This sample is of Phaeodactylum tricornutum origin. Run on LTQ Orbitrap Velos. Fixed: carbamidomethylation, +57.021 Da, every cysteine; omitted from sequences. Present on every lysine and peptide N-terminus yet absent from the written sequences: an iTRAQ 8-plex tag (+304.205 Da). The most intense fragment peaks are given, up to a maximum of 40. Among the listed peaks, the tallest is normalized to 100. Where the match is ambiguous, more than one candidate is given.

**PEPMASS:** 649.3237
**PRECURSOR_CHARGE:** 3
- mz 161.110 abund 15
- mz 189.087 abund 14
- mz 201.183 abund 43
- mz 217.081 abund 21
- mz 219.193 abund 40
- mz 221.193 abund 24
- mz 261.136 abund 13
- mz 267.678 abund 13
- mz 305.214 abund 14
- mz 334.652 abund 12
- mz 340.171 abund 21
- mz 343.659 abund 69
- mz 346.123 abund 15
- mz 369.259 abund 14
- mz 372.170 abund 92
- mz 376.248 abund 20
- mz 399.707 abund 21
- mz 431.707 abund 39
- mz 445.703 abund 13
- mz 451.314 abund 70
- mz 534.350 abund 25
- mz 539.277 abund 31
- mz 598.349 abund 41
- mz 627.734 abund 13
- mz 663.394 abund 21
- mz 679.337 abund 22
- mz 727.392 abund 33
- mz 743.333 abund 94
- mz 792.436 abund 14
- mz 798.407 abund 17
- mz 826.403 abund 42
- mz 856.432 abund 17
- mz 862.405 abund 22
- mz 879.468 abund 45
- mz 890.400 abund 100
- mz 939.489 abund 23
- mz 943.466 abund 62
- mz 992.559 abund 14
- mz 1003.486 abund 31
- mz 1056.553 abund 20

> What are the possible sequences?
#1 SM(ox)M(ox)GFISEEM(ox)K [0.99]

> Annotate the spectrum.
305.21  cleaved tag
346.12  int(SEE)
451.31  y1
534.35  y2-CH4SO
539.28  b2
598.35  y2
663.39  y3-CH4SO
679.34  b4-CH4SO
727.39  y3
743.33  b4
792.44  y4-CH4SO
826.40  b5-CH4SO
856.43  y4
862.41  a5
879.47  y5-CH4SO
890.40  b5
939.49  b6-CH4SO
943.47  y5
992.56  y6-CH4SO
1003.49  b6
1056.55  y6

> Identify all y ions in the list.
y1, y2, y3, y4, y5 and y6.

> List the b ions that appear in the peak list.
b2, b4, b5 and b6.

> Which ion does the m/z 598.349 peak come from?
The m/z 598.349 peak is y2, meaning the last 2 residues (MK), charge 1+.

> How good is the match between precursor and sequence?
theoretical_mz=649.3225; error=+1.9 ppm.